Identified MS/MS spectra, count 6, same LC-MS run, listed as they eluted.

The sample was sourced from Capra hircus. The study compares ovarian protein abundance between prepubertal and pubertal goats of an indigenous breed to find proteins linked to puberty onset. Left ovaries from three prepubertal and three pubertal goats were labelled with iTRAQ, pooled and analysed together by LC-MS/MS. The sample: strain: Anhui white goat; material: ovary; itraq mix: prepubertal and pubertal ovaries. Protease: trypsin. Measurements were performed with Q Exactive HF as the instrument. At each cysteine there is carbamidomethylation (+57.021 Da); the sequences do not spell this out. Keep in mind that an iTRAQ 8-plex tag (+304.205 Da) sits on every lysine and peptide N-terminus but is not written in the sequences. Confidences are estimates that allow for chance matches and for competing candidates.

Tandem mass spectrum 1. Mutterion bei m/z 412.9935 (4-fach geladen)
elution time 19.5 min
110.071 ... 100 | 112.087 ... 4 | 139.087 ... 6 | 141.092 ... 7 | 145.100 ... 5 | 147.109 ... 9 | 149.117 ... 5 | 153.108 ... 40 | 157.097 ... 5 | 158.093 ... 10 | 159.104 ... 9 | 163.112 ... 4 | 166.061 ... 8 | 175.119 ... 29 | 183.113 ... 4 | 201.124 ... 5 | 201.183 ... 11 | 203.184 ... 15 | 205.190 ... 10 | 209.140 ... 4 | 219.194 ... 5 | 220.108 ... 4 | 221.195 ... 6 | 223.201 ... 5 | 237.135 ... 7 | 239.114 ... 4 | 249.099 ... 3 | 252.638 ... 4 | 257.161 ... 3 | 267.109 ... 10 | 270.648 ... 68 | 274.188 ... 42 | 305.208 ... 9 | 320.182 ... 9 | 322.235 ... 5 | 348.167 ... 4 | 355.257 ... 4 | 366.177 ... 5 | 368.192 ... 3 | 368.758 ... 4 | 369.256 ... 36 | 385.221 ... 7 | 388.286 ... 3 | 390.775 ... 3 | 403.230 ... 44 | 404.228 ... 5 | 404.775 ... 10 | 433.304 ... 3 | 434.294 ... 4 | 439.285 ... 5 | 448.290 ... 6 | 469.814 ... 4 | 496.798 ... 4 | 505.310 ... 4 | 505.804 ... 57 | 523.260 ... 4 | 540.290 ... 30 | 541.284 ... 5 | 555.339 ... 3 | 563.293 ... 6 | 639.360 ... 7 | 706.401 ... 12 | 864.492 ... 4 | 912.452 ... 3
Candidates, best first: {"KASDVHEVR": "high"}
Share of listed intensity explained: 68% | Protein match: Pyruvate kinase (PKM, A0A452ET82) | Taxon: Capra hircus
Marked peaks: 110.071 [immonium H]; 270.648 [y4++]; 505.804 [b4++]; 403.230 [y3]; 274.188 [y2]; 369.256 [b1++]; 540.290 [y4]; 175.119 [y1]; 158.093 [y1-NH3]; 267.109 [internal HE]; 404.775 [b2++]; 320.182 [y5++]; 385.221 [y3-H2O]; 639.360 [y5]; 237.135 [internal VH]; 448.290 [b3++]; 439.285 [b3-H2O++]; 366.177 [internal VHE]; 239.114 [internal HE-CO]; 348.167 [internal VHE-H2O]; 496.798 [b4-H2O++]; 112.087 [immonium R-NH3]; 209.140 [internal VH-CO]; 523.260 [y4-NH3]; 257.161 [y2-NH3]; 912.452 [y8]; 249.099 [internal HE-H2O]; 555.339 [b5++]

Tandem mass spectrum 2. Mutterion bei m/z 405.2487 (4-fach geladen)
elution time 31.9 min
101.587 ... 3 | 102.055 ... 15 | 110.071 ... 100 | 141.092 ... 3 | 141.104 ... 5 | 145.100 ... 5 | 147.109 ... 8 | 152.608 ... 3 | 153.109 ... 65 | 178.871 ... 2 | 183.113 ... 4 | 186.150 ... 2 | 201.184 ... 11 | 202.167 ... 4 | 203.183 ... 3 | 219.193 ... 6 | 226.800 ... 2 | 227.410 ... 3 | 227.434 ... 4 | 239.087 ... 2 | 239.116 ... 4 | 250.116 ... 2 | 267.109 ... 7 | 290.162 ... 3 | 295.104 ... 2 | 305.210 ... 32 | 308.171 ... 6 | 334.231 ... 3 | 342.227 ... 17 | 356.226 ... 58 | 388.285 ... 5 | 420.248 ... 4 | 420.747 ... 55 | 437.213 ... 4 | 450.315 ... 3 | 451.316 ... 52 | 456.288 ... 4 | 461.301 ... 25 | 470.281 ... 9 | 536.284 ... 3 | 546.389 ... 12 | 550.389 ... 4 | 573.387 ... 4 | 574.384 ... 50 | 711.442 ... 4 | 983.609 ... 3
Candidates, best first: {"VGLHEVEVK": "high"}
Share of listed intensity explained: 69%
Marked peaks: 110.071 [immonium H]; 356.226 [b4++]; 420.747 [b5++]; 451.316 [y1]; 574.384 [b3]; 305.210 [whole tag]; 461.301 [b2]; 102.055 [immonium E]; 546.389 [a3]; 470.281 [b6++]; 267.109 [internal HE]; 308.171 [internal GLH]; 550.389 [y2]; 711.442 [b4]; 437.213 [internal GLHE]

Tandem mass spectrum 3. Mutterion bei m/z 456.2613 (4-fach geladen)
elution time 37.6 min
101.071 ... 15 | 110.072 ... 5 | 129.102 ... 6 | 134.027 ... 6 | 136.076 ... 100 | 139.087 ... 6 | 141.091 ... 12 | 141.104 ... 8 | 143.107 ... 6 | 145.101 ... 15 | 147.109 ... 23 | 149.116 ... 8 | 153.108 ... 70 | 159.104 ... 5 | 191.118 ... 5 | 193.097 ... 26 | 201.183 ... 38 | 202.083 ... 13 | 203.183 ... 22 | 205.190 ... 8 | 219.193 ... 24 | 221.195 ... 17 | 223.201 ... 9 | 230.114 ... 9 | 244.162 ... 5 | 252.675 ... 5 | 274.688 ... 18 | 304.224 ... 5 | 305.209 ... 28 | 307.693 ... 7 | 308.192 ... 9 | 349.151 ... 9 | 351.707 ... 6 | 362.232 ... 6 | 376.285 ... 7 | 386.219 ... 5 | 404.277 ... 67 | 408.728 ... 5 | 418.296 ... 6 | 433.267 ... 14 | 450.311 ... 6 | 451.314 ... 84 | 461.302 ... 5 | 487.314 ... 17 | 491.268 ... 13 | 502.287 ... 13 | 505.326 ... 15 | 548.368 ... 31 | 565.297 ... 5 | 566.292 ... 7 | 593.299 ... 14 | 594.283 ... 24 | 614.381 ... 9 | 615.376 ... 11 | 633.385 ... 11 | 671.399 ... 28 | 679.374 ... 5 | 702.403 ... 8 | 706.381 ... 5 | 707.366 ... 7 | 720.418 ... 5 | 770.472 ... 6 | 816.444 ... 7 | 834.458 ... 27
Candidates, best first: {"VTQSNFAVGYK": "high"}
Share of listed intensity explained: 47%
Marked peaks: 136.076 [immonium Y]; 451.314 [y1]; 404.277 [b1]; 671.399 [y3]; 305.209 [whole tag]; 834.458 [b5]; 487.314 [b2-H2O]; 505.326 [b2]; 101.071 [immonium Q]; 202.083 [internal SN]; 633.385 [b3]; 615.376 [b3-H2O]; 614.381 [y2]; 349.151 [internal SNF]; 230.114 [internal TQ]; 702.403 [b4-H2O]; 376.285 [a1]; 307.693 [y2++]; 816.444 [b5-H2O]; 770.472 [y4]; 720.418 [b4]

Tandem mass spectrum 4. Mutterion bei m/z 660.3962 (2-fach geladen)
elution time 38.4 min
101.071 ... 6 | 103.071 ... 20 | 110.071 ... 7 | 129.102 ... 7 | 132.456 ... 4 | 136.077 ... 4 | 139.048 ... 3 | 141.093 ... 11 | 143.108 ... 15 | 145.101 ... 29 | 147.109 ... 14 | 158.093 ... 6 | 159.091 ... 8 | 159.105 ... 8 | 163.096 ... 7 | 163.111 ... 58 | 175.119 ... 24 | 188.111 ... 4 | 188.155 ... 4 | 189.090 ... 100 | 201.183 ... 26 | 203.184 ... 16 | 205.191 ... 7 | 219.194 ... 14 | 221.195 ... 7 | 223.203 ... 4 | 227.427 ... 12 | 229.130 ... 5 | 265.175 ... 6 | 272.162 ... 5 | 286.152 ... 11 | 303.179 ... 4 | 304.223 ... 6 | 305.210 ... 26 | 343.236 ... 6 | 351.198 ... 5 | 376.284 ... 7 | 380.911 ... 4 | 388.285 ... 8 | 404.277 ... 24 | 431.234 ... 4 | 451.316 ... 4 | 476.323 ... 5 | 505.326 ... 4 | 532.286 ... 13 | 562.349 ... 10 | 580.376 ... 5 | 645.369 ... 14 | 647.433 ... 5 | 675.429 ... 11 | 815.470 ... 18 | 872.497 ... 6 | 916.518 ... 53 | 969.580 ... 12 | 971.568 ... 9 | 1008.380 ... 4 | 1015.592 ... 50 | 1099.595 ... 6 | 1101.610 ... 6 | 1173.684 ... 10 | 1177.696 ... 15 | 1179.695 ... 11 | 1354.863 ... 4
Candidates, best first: {"VTGIITQGAR": "high"}
Share of listed intensity explained: 30%
Marked peaks: 916.518 [y9]; 305.210 [whole tag]; 404.277 [b1]; 175.119 [y1]; 815.470 [y8]; 645.369 [y6]; 532.286 [y5]; 286.152 [y3-NH3]; 675.429 [b4]; 562.349 [b3]; 376.284 [a1]; 101.071 [immonium Q]; 158.093 [y1-NH3]; 272.162 [internal TGI]; 647.433 [a4]; 229.130 [y2-NH3]; 431.234 [y4]; 505.326 [b2]; 303.179 [y3]

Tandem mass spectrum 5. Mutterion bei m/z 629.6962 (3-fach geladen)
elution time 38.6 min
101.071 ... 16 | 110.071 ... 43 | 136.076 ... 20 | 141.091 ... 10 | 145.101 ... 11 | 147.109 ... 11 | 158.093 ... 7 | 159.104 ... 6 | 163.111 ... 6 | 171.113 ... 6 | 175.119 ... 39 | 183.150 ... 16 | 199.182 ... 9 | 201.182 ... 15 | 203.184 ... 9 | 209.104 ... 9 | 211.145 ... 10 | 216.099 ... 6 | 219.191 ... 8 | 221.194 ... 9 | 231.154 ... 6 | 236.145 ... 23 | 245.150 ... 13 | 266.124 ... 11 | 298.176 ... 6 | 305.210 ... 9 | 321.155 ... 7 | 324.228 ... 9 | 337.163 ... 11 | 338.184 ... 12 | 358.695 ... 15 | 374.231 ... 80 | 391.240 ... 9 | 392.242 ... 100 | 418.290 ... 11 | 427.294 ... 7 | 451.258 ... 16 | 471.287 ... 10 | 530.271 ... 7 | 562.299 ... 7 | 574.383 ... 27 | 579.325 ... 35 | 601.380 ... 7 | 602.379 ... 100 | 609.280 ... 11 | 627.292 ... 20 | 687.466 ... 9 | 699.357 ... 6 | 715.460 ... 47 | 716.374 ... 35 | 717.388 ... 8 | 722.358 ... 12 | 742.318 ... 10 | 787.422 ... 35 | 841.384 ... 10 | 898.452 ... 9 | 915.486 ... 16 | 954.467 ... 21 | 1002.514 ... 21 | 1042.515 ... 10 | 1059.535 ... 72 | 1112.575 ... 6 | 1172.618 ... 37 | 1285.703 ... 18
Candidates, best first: {"SPILLGSQAHQIYR": "high"}
Share of listed intensity explained: 70% | Protein match: 3-hydroxyisobutyrate dehydrogenase, mitochondrial (HIBADH, A0A452E7X5) | Taxon: Capra hircus
Marked peaks: 602.379 [b3]; 392.242 [b1]; 1059.535 [y9]; 715.460 [b4]; 110.071 [immonium H]; 175.119 [y1]; 1172.618 [y10]; 716.374 [y5]; 579.325 [y4]; 787.422 [y6]; 574.383 [a3]; 1002.514 [y8]; 136.076 [immonium Y]; 1285.703 [y11]; 101.071 [immonium Q]; 183.150 [internal PI-CO]; 915.486 [y7]; 358.695 [y5++]; 338.184 [y2]; 337.163 [internal QAH]; 266.124 [internal HQ]; 211.145 [internal PI]; 471.287 [b2-H2O]; 1042.515 [y9-NH3]; 687.466 [a4]; 305.210 [whole tag]; 209.104 [internal AH]; 324.228 [internal PIL]; 898.452 [y7-NH3]; 530.271 [y9++]; 158.093 [y1-NH3]; 321.155 [y2-NH3]; 562.299 [y4-NH3]; 171.113 [internal LG]; 216.099 [internal SQ]; 699.357 [y5-NH3]

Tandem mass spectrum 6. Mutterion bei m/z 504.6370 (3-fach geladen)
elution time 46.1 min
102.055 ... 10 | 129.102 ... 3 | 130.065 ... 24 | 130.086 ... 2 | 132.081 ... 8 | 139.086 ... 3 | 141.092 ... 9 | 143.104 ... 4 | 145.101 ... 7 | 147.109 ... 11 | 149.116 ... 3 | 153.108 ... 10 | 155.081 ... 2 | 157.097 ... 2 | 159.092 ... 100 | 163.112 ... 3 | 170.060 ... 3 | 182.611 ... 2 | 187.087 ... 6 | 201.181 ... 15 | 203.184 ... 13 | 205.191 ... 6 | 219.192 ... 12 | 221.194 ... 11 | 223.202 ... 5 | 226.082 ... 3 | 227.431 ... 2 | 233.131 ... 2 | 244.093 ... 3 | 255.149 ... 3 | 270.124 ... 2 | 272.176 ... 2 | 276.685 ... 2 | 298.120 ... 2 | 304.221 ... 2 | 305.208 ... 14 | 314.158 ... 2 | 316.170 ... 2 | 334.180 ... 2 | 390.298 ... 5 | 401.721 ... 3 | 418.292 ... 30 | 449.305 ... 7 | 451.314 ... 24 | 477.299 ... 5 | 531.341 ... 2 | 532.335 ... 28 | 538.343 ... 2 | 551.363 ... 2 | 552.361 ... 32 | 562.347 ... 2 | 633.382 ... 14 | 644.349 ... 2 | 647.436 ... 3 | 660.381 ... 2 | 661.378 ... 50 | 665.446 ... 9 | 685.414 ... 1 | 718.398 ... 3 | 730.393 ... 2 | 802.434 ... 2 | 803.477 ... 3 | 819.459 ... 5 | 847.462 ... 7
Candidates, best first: {"INEWLTK": "high"}
Share of listed intensity explained: 61%
Marked peaks: 159.092 [immonium W]; 661.378 [b3]; 552.361 [y2]; 418.292 [b1]; 532.335 [b2]; 451.314 [y1]; 633.382 [a3]; 305.208 [whole tag]; 102.055 [immonium E]; 665.446 [y3]; 847.462 [b4]; 819.459 [a4]; 390.298 [a1]; 244.093 [internal NE]; 226.082 [internal NE-H2O]; 647.436 [y3-H2O]; 276.685 [y2++]; 644.349 [b3-NH3]